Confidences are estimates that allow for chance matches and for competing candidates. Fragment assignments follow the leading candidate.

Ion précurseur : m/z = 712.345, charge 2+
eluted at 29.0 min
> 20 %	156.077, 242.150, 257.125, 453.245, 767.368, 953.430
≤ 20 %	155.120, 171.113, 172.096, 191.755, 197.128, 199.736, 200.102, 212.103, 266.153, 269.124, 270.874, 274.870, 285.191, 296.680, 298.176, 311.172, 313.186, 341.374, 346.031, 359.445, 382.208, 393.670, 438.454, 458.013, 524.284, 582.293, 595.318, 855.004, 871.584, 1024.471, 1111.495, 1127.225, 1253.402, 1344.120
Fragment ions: 453.25 = y4, 953.43 = y10, 242.15 = b3, 257.13 = y2, 767.37 = y8, 156.08 = y1, 171.11 = b2, 1111.50 = y12, 298.18 = PVT internal, 1024.47 = y11, 382.21 = b5-H2O, 197.13 = PV internal, 595.32 = y6, 200.10 = GAA internal, 524.28 = y5, 285.19 = a4, 313.19 = b4
Best match: IGAASAGEGDAAPVTH (confidence 0.99)
Modifications: none; Chemical formula: C59H94N18O23; Calculated mass: 1422.6739 Da; Share of listed intensity explained: 68%; Bond coverage: 11 of 15; Species: Candidatus Thiodictyon; Neutral mass: 1422.675 Da; Order not shown by the fragments: I1-G2, G7-E8, G9-D10, P13-V14

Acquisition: organism=Candidatus Thiodictyon syntrophicum str. Cad16. Sample conditions: strain: Cad16T; genome: GCA_002813775.1; material: cells from in situ dialysis bag culture; medium: autotrophic Pfennig's medium II; setting: Lake Cadagno chemocline, in situ. Protease for the digest: trypsin. How were the spectra acquired? On Q Exactive, using HCD.